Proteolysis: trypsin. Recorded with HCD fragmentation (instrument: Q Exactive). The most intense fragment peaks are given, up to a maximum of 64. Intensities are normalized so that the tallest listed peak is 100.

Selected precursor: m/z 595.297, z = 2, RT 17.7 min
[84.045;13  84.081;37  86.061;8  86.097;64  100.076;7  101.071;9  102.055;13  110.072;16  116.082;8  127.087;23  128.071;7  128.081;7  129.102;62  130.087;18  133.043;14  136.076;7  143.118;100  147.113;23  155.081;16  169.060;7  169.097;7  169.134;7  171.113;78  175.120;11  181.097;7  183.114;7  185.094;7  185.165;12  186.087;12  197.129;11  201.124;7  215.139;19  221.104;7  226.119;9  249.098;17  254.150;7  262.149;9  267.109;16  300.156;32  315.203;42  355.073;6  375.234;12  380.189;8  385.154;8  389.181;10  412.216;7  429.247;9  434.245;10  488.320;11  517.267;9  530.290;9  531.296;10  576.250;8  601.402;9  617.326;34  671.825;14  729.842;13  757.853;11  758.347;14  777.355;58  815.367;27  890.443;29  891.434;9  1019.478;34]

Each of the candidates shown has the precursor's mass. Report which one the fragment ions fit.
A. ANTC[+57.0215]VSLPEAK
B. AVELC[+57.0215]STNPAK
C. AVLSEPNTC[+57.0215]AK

Option B. Number of matched b and y ions: 2 for A, 11 for B and 3 for C.

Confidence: 99%
Annotation: 147.11 [y1 +K], 315.20 [y3 +PA], 429.25 [y4 +N], 530.29 [y5 +T], 617.33 [y6 +S], 777.36 [y7 +C[+57.0215]], 389.18 [y7^2], 890.44 [y8 +L], 1019.48 [y9 +E], 171.11 [b2 +AV], 300.16 [b3 +E], 129.10 [y1-18], 130.09 [y1-17], 201.12 [y2-17], 412.22 [y4-17], 143.12 [a2], 169.10 [PA internal], 84.05 [E-18 immonium], 84.08 [K-17 immonium], 86.10 [L/I immonium], 102.06 [E immonium], 133.04 [C(cam) immonium]